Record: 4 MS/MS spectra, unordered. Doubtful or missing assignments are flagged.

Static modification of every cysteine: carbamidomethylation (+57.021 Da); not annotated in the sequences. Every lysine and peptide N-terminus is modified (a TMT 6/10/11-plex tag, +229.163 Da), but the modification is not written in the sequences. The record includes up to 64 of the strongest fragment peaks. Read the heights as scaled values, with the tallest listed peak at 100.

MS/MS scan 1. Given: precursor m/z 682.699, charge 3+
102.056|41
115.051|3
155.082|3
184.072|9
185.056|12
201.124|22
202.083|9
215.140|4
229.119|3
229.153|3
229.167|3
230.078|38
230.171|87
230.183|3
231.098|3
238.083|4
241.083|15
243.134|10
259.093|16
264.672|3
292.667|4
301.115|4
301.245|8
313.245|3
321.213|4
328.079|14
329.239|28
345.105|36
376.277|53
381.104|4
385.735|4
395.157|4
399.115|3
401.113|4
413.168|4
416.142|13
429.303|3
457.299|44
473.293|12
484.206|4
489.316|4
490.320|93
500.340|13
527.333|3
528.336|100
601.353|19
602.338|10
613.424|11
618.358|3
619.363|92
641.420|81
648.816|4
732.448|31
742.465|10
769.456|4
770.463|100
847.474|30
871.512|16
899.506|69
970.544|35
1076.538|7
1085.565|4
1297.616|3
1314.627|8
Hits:
#1 VQALEEAN(+0.98)NDLENK, favoured, 75%
#2 VQALEEANN(+0.98)DLENK, outside chance, 25%
Too few site-determining ions to place the modification firmly.
Assignments (first sequence):
102.056: imm(E)
201.124: internal-DL-CO
202.083: internal-N(+0.98)N-CO
215.140: internal-LE-CO
229.119: internal-DL
230.078: internal-N(+0.98)N
230.171: cleaved tag
231.098: internal-EE-CO
241.083: internal-EE-H2O
243.134: internal-LE
259.093: internal-EE
301.115: internal-AN(+0.98)N
301.245: a1
329.239: b1
345.105: internal-N(+0.98)ND
376.277: y1
416.142: internal-AN(+0.98)ND
429.303: a2
457.299: b2
473.293: y2-NH3
490.320: y2
500.340: a3
528.336: b3
601.353: y3-H2O
602.338: y3-NH3
613.424: a4
619.363: y3
641.420: b4
732.448: y4
742.465: a5
770.463: b5
847.474: y5
871.512: a6
899.506: b6
970.544: b7
1076.538: y7
1085.565: b8
1297.616: b10-NH3

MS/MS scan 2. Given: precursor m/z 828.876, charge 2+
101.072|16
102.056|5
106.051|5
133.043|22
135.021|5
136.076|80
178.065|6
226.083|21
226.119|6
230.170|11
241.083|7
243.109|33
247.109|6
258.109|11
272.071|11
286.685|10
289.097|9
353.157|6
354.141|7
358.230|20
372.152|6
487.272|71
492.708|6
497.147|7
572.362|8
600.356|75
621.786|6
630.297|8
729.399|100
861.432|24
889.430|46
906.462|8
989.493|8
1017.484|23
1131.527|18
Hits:
#1 QEIECQNQEYS, secure, 99%
Assignments:
101.072: imm(Q)
102.056: imm(E)
106.051: y1
133.043: imm(C(cam))
136.076: imm(Y)
230.170: cleaved tag
243.109: internal-QN
258.109: internal-QE
289.097: internal-CQ
354.141: internal-NQE-H2O
358.230: b1
372.152: internal-NQE
487.272: b2
572.362: a3
600.356: b3
729.399: b4
861.432: a5
889.430: b5
989.493: a6
1017.484: b6
1131.527: b7

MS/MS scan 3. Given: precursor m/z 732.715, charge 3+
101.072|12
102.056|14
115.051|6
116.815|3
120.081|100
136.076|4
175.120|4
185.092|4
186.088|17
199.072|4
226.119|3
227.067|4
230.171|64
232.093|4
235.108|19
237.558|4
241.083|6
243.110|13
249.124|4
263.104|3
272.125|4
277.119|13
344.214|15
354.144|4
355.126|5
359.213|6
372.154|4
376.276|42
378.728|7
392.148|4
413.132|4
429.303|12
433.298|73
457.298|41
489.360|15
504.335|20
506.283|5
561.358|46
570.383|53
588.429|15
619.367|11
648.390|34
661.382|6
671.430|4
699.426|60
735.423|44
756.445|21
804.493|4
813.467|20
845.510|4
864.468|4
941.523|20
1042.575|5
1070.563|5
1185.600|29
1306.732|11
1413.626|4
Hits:
#1 NLLEGGQEDFESSGAGK, secure, 99%
Assignments:
101.072: imm(Q)
102.056: imm(E)
115.051: internal-GG
120.081: imm(F)
186.088: internal-GQ
230.171: cleaved tag
232.093: internal-SSG
235.108: internal-DF-CO
243.110: internal-GGQ
249.124: internal-FE-CO
263.104: internal-DF
277.119: internal-FE
344.214: b1
359.213: y6-H2O^2
372.154: internal-EGGQ
376.276: y1
392.148: internal-EDF
429.303: a2
433.298: y2
457.298: b2
504.335: y3
561.358: y4
570.383: b3
648.390: y5
671.430: a4
699.426: b4
735.423: y6
756.445: b5
813.467: b6
864.468: y7
941.523: b7
1042.575: a8
1070.563: b8
1185.600: b9

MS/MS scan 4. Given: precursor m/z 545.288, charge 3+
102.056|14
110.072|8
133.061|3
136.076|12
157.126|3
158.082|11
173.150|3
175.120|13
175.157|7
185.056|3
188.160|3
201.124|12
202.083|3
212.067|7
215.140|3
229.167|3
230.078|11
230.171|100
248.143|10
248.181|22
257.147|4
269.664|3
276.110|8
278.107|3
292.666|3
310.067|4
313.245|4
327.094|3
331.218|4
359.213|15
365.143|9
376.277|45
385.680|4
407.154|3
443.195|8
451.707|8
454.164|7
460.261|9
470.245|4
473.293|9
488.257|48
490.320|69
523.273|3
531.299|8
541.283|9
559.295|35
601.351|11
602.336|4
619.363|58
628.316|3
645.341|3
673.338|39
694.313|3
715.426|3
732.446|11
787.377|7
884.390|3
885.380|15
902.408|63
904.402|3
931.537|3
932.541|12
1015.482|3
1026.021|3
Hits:
#1 EEANNDLENK, secure, 99%
Assignments:
102.056: imm(E)
202.083: internal-ND-CO
230.078: internal-ND
230.171: cleaved tag
331.218: a1
359.213: b1
376.277: y1
460.261: a2
470.245: b2-H2O
473.293: y2-NH3
488.257: b2
490.320: y2
531.299: a3
541.283: b3-H2O
559.295: b3
601.351: y3-H2O
602.336: y3-NH3
619.363: y3
645.341: a4
673.338: b4
715.426: y4-NH3
732.446: y4
787.377: b5
884.390: b6-H2O
885.380: b6-NH3
902.408: b6

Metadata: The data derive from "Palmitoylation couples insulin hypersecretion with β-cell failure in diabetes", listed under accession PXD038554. The sample was taken from Mus musculus. The study asks how the depalmitoylation enzyme APT1 (Lypla1) shapes insulin secretion and β-cell failure in diabetes. Palmitoylated proteins were enriched by acyl-resin assisted capture from pancreatic islets of APT1 global knockout mice and profiled by TMT-labelled proteomics to find APT1 substrates, leading to Scamp1. Experimental condition: material: pancreatic islets; extract: acyl-RAC palmitoylated protein enrichment. Proteins were cut into peptides with trypsin. The experiment used Q Exactive HF as its mass spectrometer.